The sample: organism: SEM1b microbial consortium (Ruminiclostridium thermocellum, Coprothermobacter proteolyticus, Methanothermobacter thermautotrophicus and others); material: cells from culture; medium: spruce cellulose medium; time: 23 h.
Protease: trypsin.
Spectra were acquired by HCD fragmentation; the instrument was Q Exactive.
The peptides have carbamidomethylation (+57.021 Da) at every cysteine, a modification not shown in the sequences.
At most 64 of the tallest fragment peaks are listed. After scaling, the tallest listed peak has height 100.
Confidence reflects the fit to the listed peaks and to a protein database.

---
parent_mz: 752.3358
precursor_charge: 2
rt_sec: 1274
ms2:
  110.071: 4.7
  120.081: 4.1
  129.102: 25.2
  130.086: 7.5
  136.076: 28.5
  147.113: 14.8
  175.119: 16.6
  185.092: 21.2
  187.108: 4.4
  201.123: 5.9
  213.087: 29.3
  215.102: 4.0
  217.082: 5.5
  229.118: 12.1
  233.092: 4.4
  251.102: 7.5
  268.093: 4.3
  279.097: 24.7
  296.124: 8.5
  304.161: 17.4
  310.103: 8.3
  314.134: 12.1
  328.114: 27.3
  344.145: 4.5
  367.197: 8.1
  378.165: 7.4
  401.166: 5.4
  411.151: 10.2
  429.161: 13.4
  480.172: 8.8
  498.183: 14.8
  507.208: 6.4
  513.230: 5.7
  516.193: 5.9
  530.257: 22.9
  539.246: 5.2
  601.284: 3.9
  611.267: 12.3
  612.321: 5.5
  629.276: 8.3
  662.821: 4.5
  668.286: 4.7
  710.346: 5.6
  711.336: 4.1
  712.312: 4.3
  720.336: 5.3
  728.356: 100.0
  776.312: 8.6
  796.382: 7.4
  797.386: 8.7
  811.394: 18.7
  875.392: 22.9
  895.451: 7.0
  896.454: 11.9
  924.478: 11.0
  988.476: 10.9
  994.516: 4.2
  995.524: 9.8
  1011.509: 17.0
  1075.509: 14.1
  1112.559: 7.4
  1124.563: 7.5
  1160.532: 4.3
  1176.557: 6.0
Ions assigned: 175.119 is y1, 304.161 is y2, 530.257 is y4, 728.356 is y6, 875.392 is y7, 988.476 is y8, 1075.509 is y9, 1176.557 is y10, 213.087 is b2, 328.114 is b3, 429.161 is b4, 516.193 is b5, 629.276 is b6, 776.312 is b7, 513.230 is y4-NH3, 710.346 is y6-H2O, 711.336 is y6-NH3, 811.394 is y7-CH4SO, 924.478 is y8-CH4SO, 1011.509 is y9-CH4SO, 1112.559 is y10-CH4SO, 310.103 is b3-H2O, 411.151 is b4-H2O, 498.183 is b5-H2O, 611.267 is b6-H2O, 712.312 is b7-CH4SO, 185.092 is a2, 401.166 is a4, 601.284 is a6, 720.336 is precursor-CH4SO 2+, 201.123 is internal-SL, 217.082 is internal-DT, 296.124 is internal-PDT-H2O, 314.134 is internal-PDT
First choice: DPDTSLM[Oxidation]PTPEQ[Deamidated]R (confidence 0.99)
PTMs: oxidation on M7 and deamidation on Q12 | Precursor mass error: +0.8 ppm | Matched intensity: 65% | Bonds covered: 9 of 12 | Protein: Fe-S oxidoreductase (COPRO5265_1239, B5Y9U8) | Protein's organism: Coprothermobacter proteolyticus | Residues whose order the peaks leave open: D1-P2, P8-T9, P10-E11